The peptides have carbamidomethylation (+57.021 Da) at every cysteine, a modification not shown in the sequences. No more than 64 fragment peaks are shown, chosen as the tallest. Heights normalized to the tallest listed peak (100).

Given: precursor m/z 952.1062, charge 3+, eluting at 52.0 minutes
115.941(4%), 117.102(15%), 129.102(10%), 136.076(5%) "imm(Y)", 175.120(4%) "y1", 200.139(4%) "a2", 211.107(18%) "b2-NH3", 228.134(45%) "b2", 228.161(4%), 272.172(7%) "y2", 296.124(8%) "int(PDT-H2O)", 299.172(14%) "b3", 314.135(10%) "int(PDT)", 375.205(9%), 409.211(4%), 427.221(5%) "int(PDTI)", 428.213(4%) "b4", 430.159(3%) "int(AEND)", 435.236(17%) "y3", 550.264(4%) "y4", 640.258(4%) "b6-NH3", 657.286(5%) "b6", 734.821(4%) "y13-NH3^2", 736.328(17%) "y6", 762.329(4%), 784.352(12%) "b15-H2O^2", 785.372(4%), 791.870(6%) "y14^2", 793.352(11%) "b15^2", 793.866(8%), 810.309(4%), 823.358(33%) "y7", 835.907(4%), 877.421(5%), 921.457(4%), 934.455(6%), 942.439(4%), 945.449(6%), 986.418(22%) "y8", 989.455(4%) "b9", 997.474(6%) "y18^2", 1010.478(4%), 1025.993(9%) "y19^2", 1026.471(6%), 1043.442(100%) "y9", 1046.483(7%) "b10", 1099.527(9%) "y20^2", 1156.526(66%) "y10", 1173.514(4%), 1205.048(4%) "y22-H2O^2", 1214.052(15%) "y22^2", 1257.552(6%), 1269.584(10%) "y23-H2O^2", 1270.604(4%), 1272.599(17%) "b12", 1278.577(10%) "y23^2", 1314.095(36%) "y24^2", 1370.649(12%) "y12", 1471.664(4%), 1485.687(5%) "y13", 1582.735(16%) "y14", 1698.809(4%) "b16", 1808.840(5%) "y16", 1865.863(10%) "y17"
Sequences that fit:
#1 VQAENDFGKGPEPDTIIGYSGEDYPR (prob. 0.99)
Molecular formula: C125H184N32O45; Theoretical neutral mass: 2853.3093 Da; Error: -4.4 ppm; Cleavages seen: 21 of 25; Taxon: Mus musculus; Neutral mass: 2853.297 Da; Stretches of unproven order: V1-Q2, N5-D6, P11-E12, G21-E22

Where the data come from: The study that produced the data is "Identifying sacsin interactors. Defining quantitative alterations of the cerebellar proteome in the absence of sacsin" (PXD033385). Species listed for the study: Homo sapiens and Mus musculus. Experimental condition: strain: C57BL/6; material: cerebellum; genotype: wild type; extract: whole tissue lysate (8 M urea); method: Orbitrap Exploris 480. Digest: trypsin. MS2 fragmentation method: HCD.